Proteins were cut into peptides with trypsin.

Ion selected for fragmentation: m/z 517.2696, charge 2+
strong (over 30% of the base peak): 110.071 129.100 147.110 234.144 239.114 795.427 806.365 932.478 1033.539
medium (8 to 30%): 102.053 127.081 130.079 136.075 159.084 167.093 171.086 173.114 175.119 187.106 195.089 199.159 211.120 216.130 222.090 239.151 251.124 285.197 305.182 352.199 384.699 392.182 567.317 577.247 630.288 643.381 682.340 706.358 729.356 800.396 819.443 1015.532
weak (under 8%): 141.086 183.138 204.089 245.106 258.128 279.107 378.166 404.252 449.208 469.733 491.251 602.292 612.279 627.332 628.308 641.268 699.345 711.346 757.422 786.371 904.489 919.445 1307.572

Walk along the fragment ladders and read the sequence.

The precursor ion at m/z 517.2696 carries charge 2+, so its neutral mass is 1032.525 Da.

From a start of water plus a proton (19.018), the y ions read from the C-terminal end:
y1 147.110: +128.092 = K
y2 234.144: +87.034 = S
y3 305.182: +71.038 = A
y4 404.252: +99.070 = V
y5 567.317: +163.065 = Y
y6 682.340: +115.023 = D
y7 795.427: +113.087 = L/I
y8 932.478: +137.051 = H
Going from the last y ion to the whole peptide (MH+): 101.05 = T

Reading from the N-terminal end, the b series starts at a proton (1.007):
b2 239.114: +238.107 = perhaps H + T (order unknown)
b3 352.199: +113.085 = L/I
b5 630.288: +278.089 = perhaps D + Y, or F + M, or M + M(+15.99) (order unknown)
b6 729.356: +99.068 = V
b7 800.396: +71.040 = A
Interval from the last b ion to the full peptide (MH+ less H2O): 215.13 = perhaps K + S (order unknown)

The peptide matched here is THLDYVASK; its mass is calculated as 1032.524 Da. The steps do not tell L from I, so the letters chosen there are not shown by the ladders.

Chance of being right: 99%
Annotation: b2 at 239.114 | y7 at 795.427 | H immonium at 110.071 | y8 at 932.478 | precursor at 1033.539 | y1 at 147.110 | y2 at 234.144 | y6 at 682.340 | Y immonium at 136.075 | y3 at 305.182 | b5 at 630.288 | b6 at 729.356 | int. LDY at 392.182 | b3 at 352.199 | y5 at 567.317 | a2 at 211.120 | b7 at 800.396 | a5 at 602.292 | y4 at 404.252 | b6-H2O at 711.346 | int. LDYV at 491.251 | int. DYV at 378.166 | b5-H2O at 612.279